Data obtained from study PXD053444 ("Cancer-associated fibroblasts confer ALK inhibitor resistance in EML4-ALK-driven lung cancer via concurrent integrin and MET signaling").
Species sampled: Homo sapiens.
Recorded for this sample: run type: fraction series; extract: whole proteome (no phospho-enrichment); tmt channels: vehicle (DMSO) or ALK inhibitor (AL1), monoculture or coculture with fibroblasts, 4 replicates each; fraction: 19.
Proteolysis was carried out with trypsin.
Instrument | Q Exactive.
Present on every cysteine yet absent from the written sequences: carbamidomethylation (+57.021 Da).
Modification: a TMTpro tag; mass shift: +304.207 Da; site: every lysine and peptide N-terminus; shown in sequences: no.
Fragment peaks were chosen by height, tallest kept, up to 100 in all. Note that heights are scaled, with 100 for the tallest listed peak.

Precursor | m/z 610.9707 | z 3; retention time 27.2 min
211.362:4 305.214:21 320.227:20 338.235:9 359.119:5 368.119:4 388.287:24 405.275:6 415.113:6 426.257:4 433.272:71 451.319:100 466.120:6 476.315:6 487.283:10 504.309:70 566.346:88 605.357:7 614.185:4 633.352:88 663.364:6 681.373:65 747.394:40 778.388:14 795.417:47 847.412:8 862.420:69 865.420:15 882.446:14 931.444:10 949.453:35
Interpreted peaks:
305.214	tag ion
359.119	int END
405.275	a1+
433.272	b1+
451.319	y1+
476.315	a2+
487.283	b2-NH3+
504.309	b2+
566.346	y2+
605.357	a3+
633.352	b3+
663.364	y3-H2O+
681.373	y3+
747.394	b4+
778.388	y4-NH3+
795.417	y4+
862.420	b5+
865.420	y5-NH3+
882.446	y5+
931.444	b6-H2O+
949.453	b6+
Sequence: QAENDSSNDDK
Match confidence: 99%
Formula: C61[13C]14H121N17[15N]4O31
Monoisotopic mass: 1829.8888 Da
Intensity explained: 90%
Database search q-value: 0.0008
Source protein: Serrate RNA effector molecule homolog (SRRT, Q9BXP5)
Residues the ladder does not order: none